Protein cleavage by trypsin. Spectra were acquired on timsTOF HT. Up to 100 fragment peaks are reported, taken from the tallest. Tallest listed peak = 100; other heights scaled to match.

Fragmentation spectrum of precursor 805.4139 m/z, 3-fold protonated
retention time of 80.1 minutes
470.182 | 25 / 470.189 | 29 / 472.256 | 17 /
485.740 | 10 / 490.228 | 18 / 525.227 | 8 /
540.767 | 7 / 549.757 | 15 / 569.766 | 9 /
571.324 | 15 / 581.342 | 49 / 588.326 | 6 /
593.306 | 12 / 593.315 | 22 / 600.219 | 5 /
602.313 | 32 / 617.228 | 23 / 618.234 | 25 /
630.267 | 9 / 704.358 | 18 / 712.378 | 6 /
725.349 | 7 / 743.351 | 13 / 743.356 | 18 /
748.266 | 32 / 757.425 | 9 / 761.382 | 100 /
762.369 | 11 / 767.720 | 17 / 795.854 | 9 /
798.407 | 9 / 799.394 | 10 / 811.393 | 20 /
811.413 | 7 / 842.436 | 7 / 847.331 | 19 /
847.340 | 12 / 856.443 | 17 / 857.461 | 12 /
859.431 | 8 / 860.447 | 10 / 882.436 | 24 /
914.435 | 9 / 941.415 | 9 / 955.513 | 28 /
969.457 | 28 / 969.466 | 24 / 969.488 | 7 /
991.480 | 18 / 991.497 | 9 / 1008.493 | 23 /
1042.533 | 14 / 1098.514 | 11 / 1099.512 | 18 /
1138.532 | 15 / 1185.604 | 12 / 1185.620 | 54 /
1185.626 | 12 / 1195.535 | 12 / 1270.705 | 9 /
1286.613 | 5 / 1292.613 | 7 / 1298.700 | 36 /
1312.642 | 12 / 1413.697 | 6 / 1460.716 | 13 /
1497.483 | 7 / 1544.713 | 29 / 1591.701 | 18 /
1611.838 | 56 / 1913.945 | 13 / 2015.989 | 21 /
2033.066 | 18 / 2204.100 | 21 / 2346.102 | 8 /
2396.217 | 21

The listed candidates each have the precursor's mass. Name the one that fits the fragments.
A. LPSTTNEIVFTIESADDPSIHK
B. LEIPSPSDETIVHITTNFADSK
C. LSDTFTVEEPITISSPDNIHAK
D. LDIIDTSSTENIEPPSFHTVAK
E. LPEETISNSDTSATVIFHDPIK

A fits best. Matched fragment ions of the b and y series: 13 for A, 0 for B, 0 for C, 0 for D and 1 for E.

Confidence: 0.99
Fragment assignments:
mz,ion
549.757,y10++
581.342,y5
725.349,b7-H2O
743.356,b7
767.720,y21+++
799.394,precursor-H2O+++
811.393,y7
856.443,b8
882.436,y8
955.513,b9
969.466,y9
1008.493,y18++
1098.514,y10
1185.620,b11-H2O
1298.700,b12-H2O
1312.642,y12
2015.989,y18
2204.100,y20